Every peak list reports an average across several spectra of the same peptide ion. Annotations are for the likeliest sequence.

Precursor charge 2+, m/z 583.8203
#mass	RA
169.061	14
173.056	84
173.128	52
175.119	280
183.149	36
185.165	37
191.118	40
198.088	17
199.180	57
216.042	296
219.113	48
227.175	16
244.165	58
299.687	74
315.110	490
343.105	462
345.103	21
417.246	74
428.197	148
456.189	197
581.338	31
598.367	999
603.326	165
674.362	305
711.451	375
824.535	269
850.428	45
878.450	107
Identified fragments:
175.119  y1+
598.367  y5+
299.687  y5++
711.451  y6+
824.535  y7+
343.105  b2+
456.189  b3+
581.338  y5-NH3+
216.042  a1+
315.110  a2+
428.197  a3+
199.180  internal-IL-CO
227.175  internal-IL
Proposed peptides:
1. Y(+79.97)VILPLVNR (prob. 0.99)
Modified residues: phosphorylation on Y1 | Monoisotopic mass: 1165.6260 Da | Bonds covered: 4 of 8

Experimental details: This sample is of Escherichia coli origin. The experiment used HCD for fragmentation.